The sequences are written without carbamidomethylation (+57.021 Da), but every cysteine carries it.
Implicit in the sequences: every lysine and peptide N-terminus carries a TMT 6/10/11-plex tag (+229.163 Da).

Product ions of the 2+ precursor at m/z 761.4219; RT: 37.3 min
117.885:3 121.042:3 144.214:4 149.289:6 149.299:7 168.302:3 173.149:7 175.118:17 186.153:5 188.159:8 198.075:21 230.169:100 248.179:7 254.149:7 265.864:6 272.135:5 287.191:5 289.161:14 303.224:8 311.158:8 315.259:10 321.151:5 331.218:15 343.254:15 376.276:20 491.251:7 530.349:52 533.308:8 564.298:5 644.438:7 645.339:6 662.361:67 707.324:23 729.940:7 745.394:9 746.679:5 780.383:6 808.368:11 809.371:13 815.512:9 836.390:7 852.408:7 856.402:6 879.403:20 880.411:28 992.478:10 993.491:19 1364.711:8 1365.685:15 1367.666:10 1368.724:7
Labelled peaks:
y1 +K: 376.276
y3 +PG: 530.349
y6 +TAL: 815.512
b1 +T: 331.218
b2 +C: 491.251
b4 +TD: 707.324
b5 +T: 808.368
b6 +A: 879.403
b7 +L: 992.478
a1: 303.224
a3: 564.298
whole tag: 230.169
Likeliest peptide: TCTDTALPGK - secure, 99%
Monoisotopic mass: 1520.8274 Da; Precursor error: +1.2 ppm; Explained intensity: 41%; Bond coverage: 7 of 9; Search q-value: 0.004; Protein: Lamina-associated polypeptide 2, isoforms alpha/zeta (Tmpo, Q61033); Peptide ends: one end was not made by the enzyme; Stretches of unproven order: T3-D4, P8-G9

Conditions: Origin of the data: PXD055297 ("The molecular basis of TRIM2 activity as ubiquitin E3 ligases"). Species in the dataset: Homo sapiens and Mus musculus. Experimental condition: method: TMT isobaric labelling, high pH reversed-phase fractionation, nanoLC-MS/MS DDA; fraction: fraction 11. Protease: trypsin. The fragments were produced by HCD.